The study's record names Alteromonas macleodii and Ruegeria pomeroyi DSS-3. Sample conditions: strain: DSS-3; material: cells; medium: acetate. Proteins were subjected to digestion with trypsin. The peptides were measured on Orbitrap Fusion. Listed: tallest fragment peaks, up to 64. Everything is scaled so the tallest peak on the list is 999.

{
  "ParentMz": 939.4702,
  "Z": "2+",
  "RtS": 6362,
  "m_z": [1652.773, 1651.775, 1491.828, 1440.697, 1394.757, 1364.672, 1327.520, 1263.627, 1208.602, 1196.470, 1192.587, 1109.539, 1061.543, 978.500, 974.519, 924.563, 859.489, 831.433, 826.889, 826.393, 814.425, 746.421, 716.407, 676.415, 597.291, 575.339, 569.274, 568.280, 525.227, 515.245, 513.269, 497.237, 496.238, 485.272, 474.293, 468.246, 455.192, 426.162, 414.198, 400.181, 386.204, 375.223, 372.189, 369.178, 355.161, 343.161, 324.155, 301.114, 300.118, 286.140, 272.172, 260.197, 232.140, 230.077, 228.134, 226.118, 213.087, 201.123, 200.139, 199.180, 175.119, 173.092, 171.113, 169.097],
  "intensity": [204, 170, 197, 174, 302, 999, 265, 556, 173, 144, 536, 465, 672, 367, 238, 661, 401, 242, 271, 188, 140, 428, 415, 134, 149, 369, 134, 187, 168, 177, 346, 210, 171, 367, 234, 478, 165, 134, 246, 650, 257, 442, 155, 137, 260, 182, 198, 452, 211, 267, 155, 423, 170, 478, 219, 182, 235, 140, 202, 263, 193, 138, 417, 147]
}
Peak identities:
175.119 y1
232.140 y2
716.407 y7
831.433 y8
978.500 y9
1109.539 y10
1208.602 y11
1651.775 y16
826.393 y16^2+
199.180 a2
826.889 y16^2+ isotope
1652.773 y16 isotope
Best match: LIPDSGSVMFDGQSVLGR
P(correct): 90%
Monoisotopic mass: 1876.9353 Da | Precursor error: -5.0 ppm | Intensity explained: 17% | Protein match: Branched-chain amino acid ABC transporter, ATP-binding protein (SPO1018, Q5LUN5) | Protein positions: 53-70
Likely also present: VADNITAMSDGNLTVDLK, charge 2, m/z 938.97; its peaks: b2 171.113, y2 260.197, b3 286.140, y3 375.223, b4 400.181, y4 474.293, b5 513.269, y5 575.339, y8 859.489, y9 974.519, y10 1061.543, y11 1192.587, y12 1263.627, y13 1364.672